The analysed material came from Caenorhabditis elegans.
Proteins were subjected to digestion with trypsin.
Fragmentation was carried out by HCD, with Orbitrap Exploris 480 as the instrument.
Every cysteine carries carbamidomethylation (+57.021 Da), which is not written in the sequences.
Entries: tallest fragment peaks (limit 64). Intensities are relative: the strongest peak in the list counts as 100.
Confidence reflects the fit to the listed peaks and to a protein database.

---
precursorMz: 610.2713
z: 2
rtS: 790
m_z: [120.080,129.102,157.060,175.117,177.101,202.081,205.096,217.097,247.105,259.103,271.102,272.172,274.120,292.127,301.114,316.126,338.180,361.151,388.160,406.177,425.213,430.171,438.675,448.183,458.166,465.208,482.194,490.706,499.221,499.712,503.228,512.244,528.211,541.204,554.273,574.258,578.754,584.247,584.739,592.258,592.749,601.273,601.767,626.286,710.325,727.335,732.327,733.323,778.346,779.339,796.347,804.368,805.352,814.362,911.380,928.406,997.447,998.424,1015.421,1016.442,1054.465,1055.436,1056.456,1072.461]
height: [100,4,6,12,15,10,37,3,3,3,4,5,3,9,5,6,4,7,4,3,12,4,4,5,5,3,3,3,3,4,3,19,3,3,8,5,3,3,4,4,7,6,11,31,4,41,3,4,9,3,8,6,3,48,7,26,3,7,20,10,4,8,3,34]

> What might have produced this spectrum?
FGSNSTNSSYR, probability 99%

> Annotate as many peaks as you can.
imm F = 120.080, y1 = 175.117, a2 = 177.101, SN internal = 202.081, b2 = 205.096, GSN internal = 259.103, b3-H2O = 274.120, b3 = 292.127, y2 = 338.180, b4-H2O = 388.160, y3 = 425.213, y9-H2O^2 = 499.221, y9-NH3^2 = 499.712, y4 = 512.244, y5 = 626.286, y6 = 727.335, y7-H2O = 796.347, y7 = 814.362, y8-NH3 = 911.380, y8 = 928.406, y9-NH3 = 998.424, y10-NH3 = 1055.436, y10 = 1072.461

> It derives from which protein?
4Fe-4S ferredoxin-type domain-containing protein (cid-1, Q09409), residues 1383 to 1393.

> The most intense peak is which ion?
The peak at m/z 120.080 is assigned to imm F, which represents the immonium ion of phenylalanine.